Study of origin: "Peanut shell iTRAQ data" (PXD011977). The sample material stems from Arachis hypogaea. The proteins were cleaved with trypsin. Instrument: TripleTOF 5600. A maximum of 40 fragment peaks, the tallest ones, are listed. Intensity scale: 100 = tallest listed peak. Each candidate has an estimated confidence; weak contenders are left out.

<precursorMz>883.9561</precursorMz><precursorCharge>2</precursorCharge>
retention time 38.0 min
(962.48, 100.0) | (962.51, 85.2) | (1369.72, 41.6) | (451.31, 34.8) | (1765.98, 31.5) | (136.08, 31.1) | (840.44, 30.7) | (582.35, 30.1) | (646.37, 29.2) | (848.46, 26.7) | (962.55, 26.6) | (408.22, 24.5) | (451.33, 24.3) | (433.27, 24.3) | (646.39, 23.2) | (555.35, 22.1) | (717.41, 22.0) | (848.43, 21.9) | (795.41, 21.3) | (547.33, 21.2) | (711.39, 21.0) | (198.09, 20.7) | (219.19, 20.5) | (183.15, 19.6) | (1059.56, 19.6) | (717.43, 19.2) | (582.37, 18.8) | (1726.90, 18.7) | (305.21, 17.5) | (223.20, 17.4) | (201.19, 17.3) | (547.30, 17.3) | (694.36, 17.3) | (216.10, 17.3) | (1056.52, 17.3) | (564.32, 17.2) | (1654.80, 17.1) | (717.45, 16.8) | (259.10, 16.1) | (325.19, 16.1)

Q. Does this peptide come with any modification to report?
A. Yes: an iTRAQ 8-plex tag on the N-terminus.

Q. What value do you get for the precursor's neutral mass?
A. 1765.898 Da, found by subtracting 1.00728 from the m/z and multiplying the difference by 2.

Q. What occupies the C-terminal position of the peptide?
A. Residue: aspartate (D).

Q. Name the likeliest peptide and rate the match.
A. [+304.2054]-NQVAMNPINTVFD
Assignment confidence: 0.99

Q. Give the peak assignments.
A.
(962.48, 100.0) [unassigned] | (962.51, 85.2) [b6] | (1369.72, 41.6) [b10-H2O] | (451.31, 34.8) [unassigned] | (1765.98, 31.5) [unassigned] | (136.08, 31.1) [unassigned] | (840.44, 30.7) [unassigned] | (582.35, 30.1) [unassigned] | (646.37, 29.2) [unassigned] | (848.46, 26.7) [b5] | (962.55, 26.6) [unassigned] | (408.22, 24.5) [unassigned] | (451.33, 24.3) [unassigned] | (433.27, 24.3) [unassigned] | (646.39, 23.2) [b3] | (555.35, 22.1) [unassigned] | (717.41, 22.0) [unassigned] | (848.43, 21.9) [unassigned] | (795.41, 21.3) [unassigned] | (547.33, 21.2) [unassigned] | (711.39, 21.0) [unassigned] | (198.09, 20.7) [unassigned] | (219.19, 20.5) [unassigned] | (183.15, 19.6) [unassigned] | (1059.56, 19.6) [b7] | (717.43, 19.2) [b4] | (582.37, 18.8) [unassigned] | (1726.90, 18.7) [unassigned] | (305.21, 17.5) [cleaved tag] | (223.20, 17.4) [unassigned] | (201.19, 17.3) [unassigned] | (547.30, 17.3) [unassigned] | (694.36, 17.3) [unassigned] | (216.10, 17.3) [unassigned] | (1056.52, 17.3) [unassigned] | (564.32, 17.2) [unassigned] | (1654.80, 17.1) [unassigned] | (717.45, 16.8) [unassigned] | (259.10, 16.1) [unassigned] | (325.19, 16.1) [unassigned]